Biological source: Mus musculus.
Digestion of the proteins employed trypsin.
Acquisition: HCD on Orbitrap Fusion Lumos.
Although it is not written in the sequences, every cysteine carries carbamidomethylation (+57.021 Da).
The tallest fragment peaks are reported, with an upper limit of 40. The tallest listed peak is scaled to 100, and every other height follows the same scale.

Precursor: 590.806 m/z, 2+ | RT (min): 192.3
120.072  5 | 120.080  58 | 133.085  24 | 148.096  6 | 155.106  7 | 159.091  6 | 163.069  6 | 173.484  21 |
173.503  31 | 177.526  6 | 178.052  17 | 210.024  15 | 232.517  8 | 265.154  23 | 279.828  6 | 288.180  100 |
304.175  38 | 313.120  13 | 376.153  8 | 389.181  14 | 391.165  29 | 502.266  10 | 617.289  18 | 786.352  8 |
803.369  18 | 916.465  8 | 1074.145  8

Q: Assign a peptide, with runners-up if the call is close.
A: DPYQLWLFV
Posterior probability: 99%

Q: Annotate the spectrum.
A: 120.08 F immonium; 159.09 W immonium; 265.15 y2; 376.15 b3; 389.18 int. PYQ; 502.27 int. PYQL; 617.29 b5; 786.35 b6-NH3; 803.37 b6; 916.47 b7

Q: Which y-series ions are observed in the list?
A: y2.